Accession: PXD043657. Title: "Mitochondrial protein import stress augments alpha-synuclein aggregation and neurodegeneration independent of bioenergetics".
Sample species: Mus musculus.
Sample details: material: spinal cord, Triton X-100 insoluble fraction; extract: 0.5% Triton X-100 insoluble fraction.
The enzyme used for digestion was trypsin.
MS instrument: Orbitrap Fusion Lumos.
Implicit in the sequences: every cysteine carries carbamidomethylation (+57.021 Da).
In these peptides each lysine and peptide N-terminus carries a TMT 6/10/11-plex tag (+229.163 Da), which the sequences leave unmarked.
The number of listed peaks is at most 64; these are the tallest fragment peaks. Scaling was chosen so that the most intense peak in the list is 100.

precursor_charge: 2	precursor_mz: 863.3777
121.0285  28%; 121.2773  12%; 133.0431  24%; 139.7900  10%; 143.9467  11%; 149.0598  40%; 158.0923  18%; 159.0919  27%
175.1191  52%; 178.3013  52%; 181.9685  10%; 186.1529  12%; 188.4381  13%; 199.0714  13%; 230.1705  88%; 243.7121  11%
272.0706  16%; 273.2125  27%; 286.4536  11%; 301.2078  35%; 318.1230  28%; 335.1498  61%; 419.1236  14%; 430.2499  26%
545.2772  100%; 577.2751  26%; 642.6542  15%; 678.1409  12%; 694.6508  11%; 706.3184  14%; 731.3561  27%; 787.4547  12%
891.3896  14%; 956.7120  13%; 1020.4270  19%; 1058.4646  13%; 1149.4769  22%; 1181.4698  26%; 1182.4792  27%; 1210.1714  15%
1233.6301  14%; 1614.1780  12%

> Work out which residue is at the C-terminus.
It is arginine (R).

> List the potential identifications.
AEDWCEELECR
Match probability: 99%

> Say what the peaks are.
133.04,imm. C(cam)
158.09,y1-NH3
159.09,imm. W
175.12,y1
230.17,whole tag
273.21,a1
301.21,b1
318.12,y2-NH3
335.15,y2
419.12,internal CEE
430.25,b2
545.28,b3
577.28,y4
706.32,y5
731.36,b4
891.39,b5
1020.43,b6
1149.48,b7
1181.47,y8
1182.48,y8 M+1

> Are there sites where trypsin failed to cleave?
Count: 0.

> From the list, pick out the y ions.
y1, y2, y4, y5 and y8.

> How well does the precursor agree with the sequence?
With a calculated m/z of 863.3741, the error comes to +4.1 ppm.

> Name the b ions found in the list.
b1, b2, b3, b4, b5, b6 and b7.